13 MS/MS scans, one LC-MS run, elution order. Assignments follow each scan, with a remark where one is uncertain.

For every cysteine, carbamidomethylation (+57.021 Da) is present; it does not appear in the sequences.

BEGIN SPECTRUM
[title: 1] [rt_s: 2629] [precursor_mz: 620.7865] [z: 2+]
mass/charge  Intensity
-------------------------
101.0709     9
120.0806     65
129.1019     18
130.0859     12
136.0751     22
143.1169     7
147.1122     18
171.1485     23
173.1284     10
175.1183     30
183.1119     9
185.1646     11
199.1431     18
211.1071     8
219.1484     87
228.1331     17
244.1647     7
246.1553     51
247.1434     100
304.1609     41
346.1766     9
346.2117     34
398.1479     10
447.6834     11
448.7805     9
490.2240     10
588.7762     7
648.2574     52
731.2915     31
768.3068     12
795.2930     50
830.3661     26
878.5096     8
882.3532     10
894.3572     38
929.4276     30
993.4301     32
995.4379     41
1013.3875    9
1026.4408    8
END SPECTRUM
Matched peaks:
- immonium F, 120.08
- VV-CO internal, 171.15
- y(1), 175.12
- VV internal, 199.14
- a(2), 219.15
- b(2), 247.14
- y(2), 304.16
- VVM[+15.9949] internal, 346.18
- b(3), 346.21
- y(7)++, 398.15
- y(8)++, 447.68
- y(6), 648.26
- y(7)-CH4SO, 731.29
- y(7), 795.29
- y(8)-CH4SO, 830.37
- y(8), 894.36
- y(9)-CH4SO, 929.43
- y(9), 993.43
Peptide call: FVVVM[+15.9949]GGDDER as its M+1 isotope
Posterior probability: 99%
Also possible: n/a
Cleavages seen: 6 of 10

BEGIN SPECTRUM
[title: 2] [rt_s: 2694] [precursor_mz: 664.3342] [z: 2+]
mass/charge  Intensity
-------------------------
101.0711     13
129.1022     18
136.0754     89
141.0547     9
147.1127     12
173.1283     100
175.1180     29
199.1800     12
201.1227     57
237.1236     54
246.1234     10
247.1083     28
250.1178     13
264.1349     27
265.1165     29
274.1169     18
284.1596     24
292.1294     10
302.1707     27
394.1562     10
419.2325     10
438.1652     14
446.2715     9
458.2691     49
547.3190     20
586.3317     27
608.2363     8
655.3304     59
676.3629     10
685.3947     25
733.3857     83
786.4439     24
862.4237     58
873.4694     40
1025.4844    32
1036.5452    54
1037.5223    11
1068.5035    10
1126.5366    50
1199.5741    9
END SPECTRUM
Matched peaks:
- immonium Y, 136.08
- a(2), 173.13
- y(1), 175.12
- b(2), 201.12
- TY-CO internal, 237.12
- TY-H2O internal, 247.11
- TY internal, 265.12
- b(3)-H2O, 284.16
- b(3), 302.17
- y(4), 446.27
- y(5), 547.32
- y(6), 676.36
- y(7), 733.39
- y(8), 862.42
- y(9), 1025.48
- y(10), 1126.54
Peptide call: SITYEGETATVR as its M+1 isotope
Posterior probability: 99%
Also possible: n/a
Cleavages seen: 8 of 11

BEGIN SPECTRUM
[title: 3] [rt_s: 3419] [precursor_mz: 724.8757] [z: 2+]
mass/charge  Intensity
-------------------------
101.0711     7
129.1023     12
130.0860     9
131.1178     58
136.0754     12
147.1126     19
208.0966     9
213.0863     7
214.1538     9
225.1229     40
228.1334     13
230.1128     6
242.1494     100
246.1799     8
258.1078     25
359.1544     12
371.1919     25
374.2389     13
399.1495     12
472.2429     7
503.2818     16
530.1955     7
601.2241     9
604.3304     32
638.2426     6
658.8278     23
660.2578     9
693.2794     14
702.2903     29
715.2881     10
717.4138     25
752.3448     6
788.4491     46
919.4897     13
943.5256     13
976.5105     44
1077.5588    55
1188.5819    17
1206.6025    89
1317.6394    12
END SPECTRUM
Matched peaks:
- immonium Q, 101.07
- y(1)-H2O, 129.10
- y(1)-NH3, 130.09
- y(1), 147.11
- a(2), 214.15
- b(2)-NH3, 225.12
- QV internal, 228.13
- QE-CO internal, 230.11
- b(2), 242.15
- y(2), 246.18
- QE internal, 258.11
- QET internal, 359.15
- b(3), 371.19
- y(3), 374.24
- b(4), 472.24
- y(4), 503.28
- y(5), 604.33
- y(12)-H2O++, 658.83
- y(6), 717.41
- y(7), 788.45
- y(8), 919.49
- y(9), 976.51
- y(10), 1077.56
- y(11)-H2O, 1188.58
- y(11), 1206.60
- y(12)-NH3, 1317.64
Peptide call: IQETGMALTEQVK as its M+1 isotope
Posterior probability: 99%
Also possible: n/a
Cleavages seen: 11 of 12

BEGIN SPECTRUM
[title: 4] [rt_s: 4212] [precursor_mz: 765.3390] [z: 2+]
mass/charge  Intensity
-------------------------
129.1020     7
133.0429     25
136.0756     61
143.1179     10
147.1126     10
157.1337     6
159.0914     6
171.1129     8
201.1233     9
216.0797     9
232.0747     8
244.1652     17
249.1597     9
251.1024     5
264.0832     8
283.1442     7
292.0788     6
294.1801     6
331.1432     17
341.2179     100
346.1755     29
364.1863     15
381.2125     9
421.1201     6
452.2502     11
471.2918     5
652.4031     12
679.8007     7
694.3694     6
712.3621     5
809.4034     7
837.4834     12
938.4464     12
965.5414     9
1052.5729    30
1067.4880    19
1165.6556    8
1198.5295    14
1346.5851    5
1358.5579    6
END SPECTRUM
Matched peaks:
- y(1)-H2O, 129.10
- immonium C(cam), 133.04
- a(2), 143.12
- y(1), 147.11
- b(2), 171.11
- y(2), 294.18
- b(3), 331.14
- y(3)-NH3, 364.19
- y(3), 381.21
- CME internal, 421.12
- y(4), 452.25
- y(6), 694.37
- y(7), 809.40
- y(8), 938.45
- y(9), 1067.49
- y(10), 1198.53
- y(11), 1358.56
Peptide call: VACMEEDEIASFK as its M+1 isotope
Posterior probability: 99%
Also possible: n/a
Cleavages seen: 10 of 12

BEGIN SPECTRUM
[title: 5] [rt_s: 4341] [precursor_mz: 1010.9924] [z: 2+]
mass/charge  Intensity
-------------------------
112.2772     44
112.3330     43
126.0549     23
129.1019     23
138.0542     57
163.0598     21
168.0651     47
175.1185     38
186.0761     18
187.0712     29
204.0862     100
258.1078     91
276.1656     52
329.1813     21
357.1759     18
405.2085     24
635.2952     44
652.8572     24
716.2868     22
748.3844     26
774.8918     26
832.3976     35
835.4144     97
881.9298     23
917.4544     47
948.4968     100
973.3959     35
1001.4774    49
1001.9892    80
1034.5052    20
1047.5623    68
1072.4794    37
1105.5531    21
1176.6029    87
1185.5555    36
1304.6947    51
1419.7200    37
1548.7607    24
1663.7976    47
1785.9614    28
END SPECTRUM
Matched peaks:
- y(1), 175.12
- b(2), 187.07
- b(3), 258.11
- y(2), 276.17
- a(4), 329.18
- b(4), 357.18
- y(3), 405.21
- y(5), 635.30
- y(11)++, 652.86
- b(7), 716.29
- y(6), 748.38
- y(13)++, 774.89
- y(14)++, 832.40
- y(7), 835.41
- y(15)++, 881.93
- y(16)++, 917.45
- y(8), 948.50
- b(9), 973.40
- prec-H2O++, 1001.48
- prec-NH3++, 1001.99
- y(9), 1047.56
- b(10), 1072.48
- y(10), 1176.60
- b(11), 1185.56
- y(11), 1304.69
- y(12), 1419.72
- y(13), 1548.76
- y(14), 1663.80
Peptide call: GEAVDEDKEVLSLTEETR as its M+1 isotope
Posterior probability: 99%
Also possible: n/a
Cleavages seen: 15 of 17

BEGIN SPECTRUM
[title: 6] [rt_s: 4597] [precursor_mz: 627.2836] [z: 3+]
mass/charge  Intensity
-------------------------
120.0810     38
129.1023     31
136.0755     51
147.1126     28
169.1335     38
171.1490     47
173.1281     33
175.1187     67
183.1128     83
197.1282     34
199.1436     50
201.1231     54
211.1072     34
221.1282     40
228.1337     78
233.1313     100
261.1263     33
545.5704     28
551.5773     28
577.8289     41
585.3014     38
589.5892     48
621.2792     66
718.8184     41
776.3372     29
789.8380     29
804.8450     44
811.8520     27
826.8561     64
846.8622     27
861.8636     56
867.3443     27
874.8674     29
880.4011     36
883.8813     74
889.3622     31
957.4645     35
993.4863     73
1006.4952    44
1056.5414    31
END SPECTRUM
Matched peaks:
- immonium Y, 136.08
- y(1), 175.12
- b(2)-NH3, 211.11
- b(2), 228.13
- y(14)+++, 551.58
- y(15)+++, 589.59
- prec-H2O+++, 621.28
- y(12)++, 718.82
- y(14)++, 826.86
- y(15)-H2O++, 874.87
- y(15)++, 883.88
Peptide call: LNTDESPYIATEYGIR with a calcium ion in place of two protons (+37.947 Da); the site is not settled
Posterior probability: 40%
Also possible: n/a

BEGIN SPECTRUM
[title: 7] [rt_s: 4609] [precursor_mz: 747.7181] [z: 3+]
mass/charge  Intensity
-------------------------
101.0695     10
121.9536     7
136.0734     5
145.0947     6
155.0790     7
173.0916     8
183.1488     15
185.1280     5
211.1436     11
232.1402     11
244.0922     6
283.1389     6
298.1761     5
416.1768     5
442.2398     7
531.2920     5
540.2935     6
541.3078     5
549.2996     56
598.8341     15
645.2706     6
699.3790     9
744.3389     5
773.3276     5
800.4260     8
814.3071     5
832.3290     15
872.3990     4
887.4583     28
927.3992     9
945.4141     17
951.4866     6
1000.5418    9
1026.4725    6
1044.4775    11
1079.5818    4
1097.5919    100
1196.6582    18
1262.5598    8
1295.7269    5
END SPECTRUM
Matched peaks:
- immonium Q, 101.07
- a(2), 145.09
- b(2)-H2O, 155.08
- b(2), 173.09
- PL-CO internal, 183.15
- PL internal, 211.14
- QD internal, 244.09
- b(3)-H2O, 283.14
- PLS internal, 298.18
- b(4), 416.18
- y(4), 442.24
- y(11)-H2O++, 540.29
- y(5), 541.31
- y(11)++, 549.30
- y(12)++, 598.83
- y(7), 699.38
- y(8), 800.43
- b(8), 832.33
- y(9), 887.46
- b(9)-H2O, 927.40
- b(9), 945.41
- y(10), 1000.54
- b(10)-H2O, 1026.47
- b(10), 1044.48
- y(11)-H2O, 1079.58
- y(11), 1097.59
- y(12), 1196.66
- y(13), 1295.73
Peptide call: ATQDSAEELVVPLSTSAVSAHK as its M+1 isotope
Posterior probability: 99%
Also possible: n/a
Cleavages seen: 12 of 21

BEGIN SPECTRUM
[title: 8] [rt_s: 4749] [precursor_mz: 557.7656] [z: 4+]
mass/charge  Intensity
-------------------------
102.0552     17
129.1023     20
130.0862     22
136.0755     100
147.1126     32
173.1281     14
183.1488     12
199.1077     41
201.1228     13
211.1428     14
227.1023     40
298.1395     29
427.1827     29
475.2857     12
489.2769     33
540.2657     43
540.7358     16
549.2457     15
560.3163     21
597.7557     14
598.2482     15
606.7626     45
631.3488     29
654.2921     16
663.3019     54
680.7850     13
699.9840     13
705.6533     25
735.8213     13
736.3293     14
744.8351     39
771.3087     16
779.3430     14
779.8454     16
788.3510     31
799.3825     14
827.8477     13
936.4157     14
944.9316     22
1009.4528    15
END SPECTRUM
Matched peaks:
- immonium E, 102.06
- y(1)-H2O, 129.10
- y(1)-NH3, 130.09
- immonium Y, 136.08
- y(1), 147.11
- LS-CO internal, 173.13
- a(2), 183.15
- PE-CO internal, 199.11
- LS internal, 201.12
- b(2), 211.14
- PE internal, 227.10
- PEA internal, 298.14
- PEAE internal, 427.18
- y(4), 475.29
- b(5), 540.27
- y(9)-NH3++, 540.74
- y(9)++, 549.25
- y(10)-H2O++, 597.76
- y(10)-NH3++, 598.25
- y(10)++, 606.76
- y(11)-H2O++, 654.29
- y(11)++, 663.30
- y(12)++, 744.84
- y(13)-H2O++, 779.34
- y(13)-H2O++ isotope, 779.85
- y(13)++, 788.35
- y(16)-NH3++, 936.42
- y(16)++, 944.93
- y(17)++, 1009.45
Peptide call: LPEAELSYLDQENNVQTVK with a calcium ion in place of two protons (+37.947 Da); the site is not settled
Posterior probability: 90%
Also possible: n/a

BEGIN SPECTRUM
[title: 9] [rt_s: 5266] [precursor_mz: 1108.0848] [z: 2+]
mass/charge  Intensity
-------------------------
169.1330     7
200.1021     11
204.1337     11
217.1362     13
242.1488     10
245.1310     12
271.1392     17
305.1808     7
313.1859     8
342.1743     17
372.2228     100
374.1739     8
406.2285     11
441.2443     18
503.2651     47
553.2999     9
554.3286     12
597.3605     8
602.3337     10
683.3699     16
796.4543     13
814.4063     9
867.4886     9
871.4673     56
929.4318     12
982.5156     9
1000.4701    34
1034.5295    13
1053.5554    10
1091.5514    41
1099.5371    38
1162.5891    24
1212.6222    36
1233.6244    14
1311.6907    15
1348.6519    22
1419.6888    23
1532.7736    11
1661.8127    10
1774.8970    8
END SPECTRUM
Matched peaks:
- b(2), 200.10
- y(2), 204.13
- AAV internal, 242.15
- b(3), 271.14
- b(4), 342.17
- y(4), 372.22
- b(5), 441.24
- y(5), 503.27
- b(6), 554.33
- y(6), 602.33
- b(7), 683.37
- b(8), 796.45
- b(9), 867.49
- y(9), 871.47
- b(10), 982.52
- y(10), 1034.53
- b(11), 1053.56
- y(11), 1091.55
- y(12), 1162.59
- y(13), 1233.62
- y(14), 1348.65
- y(15), 1419.69
- y(16), 1532.77
- y(17), 1661.81
- y(18), 1774.90
Peptide call: AQAAVLELADAAGYPTAVMPAGK
Posterior probability: 90%
Also possible: n/a
Cleavages seen: 17 of 22

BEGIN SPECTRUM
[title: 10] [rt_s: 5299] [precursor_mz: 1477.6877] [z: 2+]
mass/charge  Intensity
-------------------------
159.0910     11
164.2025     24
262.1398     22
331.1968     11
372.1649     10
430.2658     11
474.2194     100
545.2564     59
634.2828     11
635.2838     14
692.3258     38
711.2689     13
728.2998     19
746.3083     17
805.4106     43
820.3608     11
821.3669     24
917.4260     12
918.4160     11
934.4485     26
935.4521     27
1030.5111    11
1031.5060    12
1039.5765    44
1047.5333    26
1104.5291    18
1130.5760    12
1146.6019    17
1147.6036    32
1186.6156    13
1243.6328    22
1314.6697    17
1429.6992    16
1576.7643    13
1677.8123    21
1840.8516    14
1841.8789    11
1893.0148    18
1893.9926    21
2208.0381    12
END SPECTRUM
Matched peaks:
- immonium W, 159.09
- y(2), 262.14
- b(3), 372.16
- y(4), 474.22
- y(5), 545.26
- y(6), 692.33
- b(7)-H2O, 728.30
- b(7), 746.31
- y(7), 805.41
- y(21)++, 1104.53
- y(11), 1186.62
- y(12), 1243.63
- y(13), 1314.67
- y(14), 1429.70
- y(15), 1576.76
- y(16), 1677.81
Peptide call: WNASEGTPQAAYTFDAGPNAVLFAPDDK as its M+1 isotope
Posterior probability: 99%
Also possible: n/a
Cleavages seen: 13 of 27

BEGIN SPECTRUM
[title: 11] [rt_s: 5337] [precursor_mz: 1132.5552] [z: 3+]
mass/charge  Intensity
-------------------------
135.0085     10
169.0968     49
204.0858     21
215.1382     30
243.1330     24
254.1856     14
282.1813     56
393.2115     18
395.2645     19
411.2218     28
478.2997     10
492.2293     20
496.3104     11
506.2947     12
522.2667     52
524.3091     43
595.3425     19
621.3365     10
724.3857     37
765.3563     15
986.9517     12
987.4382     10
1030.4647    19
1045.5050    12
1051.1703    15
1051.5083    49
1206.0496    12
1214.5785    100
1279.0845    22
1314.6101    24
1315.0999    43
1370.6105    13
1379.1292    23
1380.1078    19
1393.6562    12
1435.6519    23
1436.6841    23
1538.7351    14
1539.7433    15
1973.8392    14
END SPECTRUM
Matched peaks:
- PA internal, 169.10
- a(2), 215.14
- b(2), 243.13
- IPA internal, 282.18
- b(4)-H2O, 393.21
- IPAI internal, 395.26
- b(4), 411.22
- y(4), 492.23
- a(5), 496.31
- b(5)-H2O, 506.29
- b(5), 524.31
- PAILEA internal, 595.34
- y(7), 765.36
- y(18)++, 986.95
- y(19)++, 1030.46
- y(30)+++, 1051.17
- y(30)+++ isotope, 1051.51
- y(23)-NH3++, 1206.05
- y(23)++, 1214.58
- y(24)++, 1279.08
- y(25)++, 1314.61
- y(26)-NH3++, 1370.61
- y(26)++, 1379.13
- y(13), 1393.66
- y(27)++, 1435.65
Peptide call: EIPAILEAEPASISPEESHALESEVSSVSEEK as its M+2 isotope
Posterior probability: 90%
Also possible: n/a
Cleavages seen: 12 of 31

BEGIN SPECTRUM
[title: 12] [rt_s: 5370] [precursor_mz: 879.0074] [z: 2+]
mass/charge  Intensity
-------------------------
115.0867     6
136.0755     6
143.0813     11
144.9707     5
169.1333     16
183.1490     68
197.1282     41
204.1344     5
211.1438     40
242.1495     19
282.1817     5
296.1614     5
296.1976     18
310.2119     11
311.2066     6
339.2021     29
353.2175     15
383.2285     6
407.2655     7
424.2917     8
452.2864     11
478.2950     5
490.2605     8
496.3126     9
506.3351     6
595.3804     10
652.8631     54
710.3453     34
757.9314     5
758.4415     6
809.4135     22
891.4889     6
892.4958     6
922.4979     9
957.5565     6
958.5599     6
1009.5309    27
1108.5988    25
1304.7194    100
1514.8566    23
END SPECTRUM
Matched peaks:
- a(2), 115.09
- immonium Y, 136.08
- b(2), 143.08
- VP-CO internal, 169.13
- PI-CO internal, 183.15
- VP internal, 197.13
- y(2), 204.13
- PI internal, 211.14
- b(3), 242.15
- PVV internal, 296.20
- VPI internal, 310.21
- a(4), 311.21
- b(4), 339.20
- PVVS internal, 383.23
- VPIP internal, 407.27
- a(5), 424.29
- b(5), 452.29
- y(5), 490.26
- PVVSL internal, 496.31
- PIPVV internal, 506.34
- PVVSLV internal, 595.38
- y(13)++, 652.86
- y(7), 710.35
- y(15)++, 757.93
- y(8), 809.41
- y(9), 922.50
- y(10), 1009.53
- y(11), 1108.60
- y(13), 1304.72
- y(15), 1514.86
Peptide call: AAVPIPVVSLVGYTNAGK as its M+1 isotope
Posterior probability: 99%
Also possible: n/a
Cleavages seen: 11 of 17

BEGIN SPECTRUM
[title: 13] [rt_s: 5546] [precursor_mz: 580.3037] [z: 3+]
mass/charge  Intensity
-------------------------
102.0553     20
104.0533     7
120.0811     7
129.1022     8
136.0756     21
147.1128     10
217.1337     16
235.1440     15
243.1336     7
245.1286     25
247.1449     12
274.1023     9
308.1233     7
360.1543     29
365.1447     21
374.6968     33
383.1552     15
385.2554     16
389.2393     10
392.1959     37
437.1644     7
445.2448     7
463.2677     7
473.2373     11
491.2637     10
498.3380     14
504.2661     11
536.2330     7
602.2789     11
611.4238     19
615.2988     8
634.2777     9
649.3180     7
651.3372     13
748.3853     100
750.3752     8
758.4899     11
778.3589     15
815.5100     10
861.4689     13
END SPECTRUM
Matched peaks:
- immonium E, 102.06
- immonium F, 120.08
- y(1)-H2O, 129.10
- immonium Y, 136.08
- y(1), 147.11
- a(2), 235.14
- LE internal, 243.13
- b(2)-H2O, 245.13
- SDA internal, 274.10
- PFD internal, 360.15
- y(6)++, 374.70
- y(3), 389.24
- YSDA internal, 437.16
- LPFD internal, 473.24
- y(4), 504.27
- b(5), 536.23
- PFDLE internal, 602.28
- b(6), 649.32
- y(5), 651.34
- y(6), 748.39
- b(7), 778.36
- y(7), 861.47
Peptide call: VYSDALEVLPFDLEK as its M+1 isotope
Posterior probability: 99%
Also possible: n/a
Cleavages seen: 9 of 14

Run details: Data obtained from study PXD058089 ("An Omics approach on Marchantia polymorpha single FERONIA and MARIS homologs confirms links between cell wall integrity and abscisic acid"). The sample comes from Marchantia polymorpha. Sample details: run type: fraction series; material: thallus with rhizoids; pooled conditions: Tak-1, Tak-2, Mpfer-1, Mpmri-1; extract: strong cation exchange fractionation; fraction: SCX fraction 5. Protein cleavage by trypsin. The fragmentation method was HCD, and the measurements were made on Q Exactive Plus.